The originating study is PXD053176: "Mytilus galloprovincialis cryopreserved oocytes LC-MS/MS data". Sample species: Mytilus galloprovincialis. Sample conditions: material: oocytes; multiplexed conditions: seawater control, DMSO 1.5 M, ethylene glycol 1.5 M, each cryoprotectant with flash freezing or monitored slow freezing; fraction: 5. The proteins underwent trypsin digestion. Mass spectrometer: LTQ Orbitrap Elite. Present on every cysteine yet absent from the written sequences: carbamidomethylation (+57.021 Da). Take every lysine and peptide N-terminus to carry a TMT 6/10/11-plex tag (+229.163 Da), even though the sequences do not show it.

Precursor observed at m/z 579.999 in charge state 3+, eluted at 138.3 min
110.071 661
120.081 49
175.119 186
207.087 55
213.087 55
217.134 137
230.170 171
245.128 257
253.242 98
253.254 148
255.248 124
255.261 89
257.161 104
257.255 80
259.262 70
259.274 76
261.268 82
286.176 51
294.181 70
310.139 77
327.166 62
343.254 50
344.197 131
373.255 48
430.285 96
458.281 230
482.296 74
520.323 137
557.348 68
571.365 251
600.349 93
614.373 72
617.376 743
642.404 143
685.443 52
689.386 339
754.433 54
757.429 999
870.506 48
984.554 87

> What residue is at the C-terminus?
R = arginine.

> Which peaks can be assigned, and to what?
b5 = 757.43 | y5 = 617.38 | imm. H = 110.07 | PF internal = 245.13 | b3 = 571.37 | b2 = 458.28 | y1 = 175.12 | cleaved tag = 230.17 | b4 = 642.40 | PF-CO internal = 217.13 | y4 = 520.32 | PFV internal = 344.20 | y2-NH3 = 257.16 | a2 = 430.29 | y5-NH3 = 600.35 | b7 = 984.55 | y6 = 754.43 | imm. F = 120.08 | y3 = 373.26 | b6 = 870.51

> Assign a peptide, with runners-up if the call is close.
1. DILADINHPFVVR 0.98

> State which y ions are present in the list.
y1, y3, y4, y5 and y6.

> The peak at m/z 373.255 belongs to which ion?
It is y3 at m/z 373.255: the last 3 residues (VVR), charge 1+.

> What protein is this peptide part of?
Ribosomal protein S6 kinase (MGAL_10B027742, A0A8B6C8G8), residues 111 to 123.

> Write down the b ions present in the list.
b2, b3, b4, b5, b6 and b7.